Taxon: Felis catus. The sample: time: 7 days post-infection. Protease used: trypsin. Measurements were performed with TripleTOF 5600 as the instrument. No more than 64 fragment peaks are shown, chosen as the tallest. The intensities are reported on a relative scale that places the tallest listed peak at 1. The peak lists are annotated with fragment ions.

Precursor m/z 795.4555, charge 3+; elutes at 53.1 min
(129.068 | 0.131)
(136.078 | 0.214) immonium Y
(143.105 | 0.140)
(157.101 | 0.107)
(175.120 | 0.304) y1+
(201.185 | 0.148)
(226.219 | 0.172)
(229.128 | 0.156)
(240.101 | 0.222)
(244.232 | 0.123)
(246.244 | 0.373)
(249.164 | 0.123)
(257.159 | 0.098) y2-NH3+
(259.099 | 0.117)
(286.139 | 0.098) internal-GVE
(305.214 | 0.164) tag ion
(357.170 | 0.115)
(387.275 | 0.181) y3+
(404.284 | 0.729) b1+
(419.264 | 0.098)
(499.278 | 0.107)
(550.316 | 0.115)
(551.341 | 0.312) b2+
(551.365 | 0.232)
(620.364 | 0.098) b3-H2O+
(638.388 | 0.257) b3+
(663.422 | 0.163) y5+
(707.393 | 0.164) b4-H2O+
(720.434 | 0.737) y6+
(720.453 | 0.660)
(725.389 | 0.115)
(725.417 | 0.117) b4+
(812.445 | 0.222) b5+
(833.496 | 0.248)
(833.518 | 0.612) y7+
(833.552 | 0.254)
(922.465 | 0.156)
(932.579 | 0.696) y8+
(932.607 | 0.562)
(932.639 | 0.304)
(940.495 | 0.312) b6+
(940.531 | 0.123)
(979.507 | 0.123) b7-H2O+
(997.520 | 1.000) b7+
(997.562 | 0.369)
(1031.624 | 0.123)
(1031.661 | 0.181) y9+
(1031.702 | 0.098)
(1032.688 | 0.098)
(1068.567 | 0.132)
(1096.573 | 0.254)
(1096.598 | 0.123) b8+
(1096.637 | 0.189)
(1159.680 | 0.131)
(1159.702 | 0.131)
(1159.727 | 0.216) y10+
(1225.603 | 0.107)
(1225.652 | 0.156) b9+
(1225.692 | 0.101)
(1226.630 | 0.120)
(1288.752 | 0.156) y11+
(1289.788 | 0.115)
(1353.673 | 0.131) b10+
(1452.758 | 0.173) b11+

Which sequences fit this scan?
1. (itraq8)-VFSSSQGVEQVVLGLYIVR - 0.99